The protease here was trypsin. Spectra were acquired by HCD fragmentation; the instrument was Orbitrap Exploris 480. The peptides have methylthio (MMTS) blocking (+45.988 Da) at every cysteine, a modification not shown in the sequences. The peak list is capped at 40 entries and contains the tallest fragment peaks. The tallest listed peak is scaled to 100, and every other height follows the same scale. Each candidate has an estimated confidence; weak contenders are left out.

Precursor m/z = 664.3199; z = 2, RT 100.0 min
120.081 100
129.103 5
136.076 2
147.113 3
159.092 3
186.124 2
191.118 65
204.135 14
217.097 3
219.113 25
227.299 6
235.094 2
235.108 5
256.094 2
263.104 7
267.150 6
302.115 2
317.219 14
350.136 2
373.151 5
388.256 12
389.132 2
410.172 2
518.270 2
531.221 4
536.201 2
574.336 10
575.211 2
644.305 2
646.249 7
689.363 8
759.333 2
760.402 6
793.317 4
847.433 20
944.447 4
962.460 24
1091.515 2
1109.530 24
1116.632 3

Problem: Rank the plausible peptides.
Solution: AFFDSADWALGK (confidence 99%)

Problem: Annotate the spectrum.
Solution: imm(F) at 120.081, a2 at 191.118, b2 at 219.113, y9 at 962.460, y10 at 1109.530, y8 at 847.433, y2 at 204.135, y3 at 317.219, y4 at 388.256, y5 at 574.336, y6 at 689.363, FD internal at 263.104, y7 at 760.402, ADW internal at 373.151, y1-H2O at 129.103, FD-CO internal at 235.108, y9-H2O at 944.447, y1 at 147.113, imm(W) at 159.092, y2-H2O at 186.124, DSAD internal at 389.132, FDS internal at 350.136, y10-H2O at 1091.515, FFD internal at 410.172, DW internal at 302.115

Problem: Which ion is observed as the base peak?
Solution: The ion observed at m/z 120.081 is imm(F). It represents the immonium ion of phenylalanine.

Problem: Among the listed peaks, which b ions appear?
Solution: b2.

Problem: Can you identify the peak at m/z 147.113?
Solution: You are looking at y1 at m/z 147.113, which corresponds to the last residue (K), charge 1+.

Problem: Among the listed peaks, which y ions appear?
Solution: y1, y2, y3, y4, y5, y6, y7, y8, y9 and y10.